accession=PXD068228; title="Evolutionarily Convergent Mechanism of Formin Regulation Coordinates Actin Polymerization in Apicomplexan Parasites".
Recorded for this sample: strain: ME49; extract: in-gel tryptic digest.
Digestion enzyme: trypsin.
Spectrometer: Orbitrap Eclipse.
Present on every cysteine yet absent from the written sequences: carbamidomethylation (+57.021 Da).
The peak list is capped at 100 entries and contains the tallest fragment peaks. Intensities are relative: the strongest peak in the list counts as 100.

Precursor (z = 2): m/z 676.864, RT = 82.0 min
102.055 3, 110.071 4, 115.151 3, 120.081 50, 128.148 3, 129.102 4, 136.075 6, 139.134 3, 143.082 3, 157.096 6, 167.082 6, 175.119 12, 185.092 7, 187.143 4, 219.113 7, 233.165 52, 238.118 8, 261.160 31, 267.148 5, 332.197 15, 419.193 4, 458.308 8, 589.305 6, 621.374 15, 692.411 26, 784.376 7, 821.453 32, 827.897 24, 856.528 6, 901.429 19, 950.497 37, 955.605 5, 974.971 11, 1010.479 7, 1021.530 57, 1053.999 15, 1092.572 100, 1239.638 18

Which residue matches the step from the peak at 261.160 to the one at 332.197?
The gap comes to 71.037. The residue that fits is alanine (A), residue mass 71.037.

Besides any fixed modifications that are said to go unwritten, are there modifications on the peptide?
No modification to report.

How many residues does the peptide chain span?
It contains 12 residues.

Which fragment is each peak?
1092.57 (y10), 1021.53 (y9), 233.17 (a2), 120.08 (imm(F)), 950.50 (y8), 821.45 (y7), 261.16 (b2), 692.41 (y6), 1239.64 (y11), 621.37 (y5), 332.20 (b3), 175.12 (y1), 458.31 (y4), 219.11 (int(FA)), 136.08 (imm(Y)), 419.19 (int(FAAE)), 143.08 (int(AA)), 102.06 (imm(E))

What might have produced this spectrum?
IFAAEEAYAVLR
Est. probability: 0.99

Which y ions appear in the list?
y1, y4, y5, y6, y7, y8, y9, y10 and y11.

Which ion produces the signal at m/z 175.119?
That peak, m/z 175.119, is y1: the last residue (R), charge 1+.

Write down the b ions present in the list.
b2 and b3.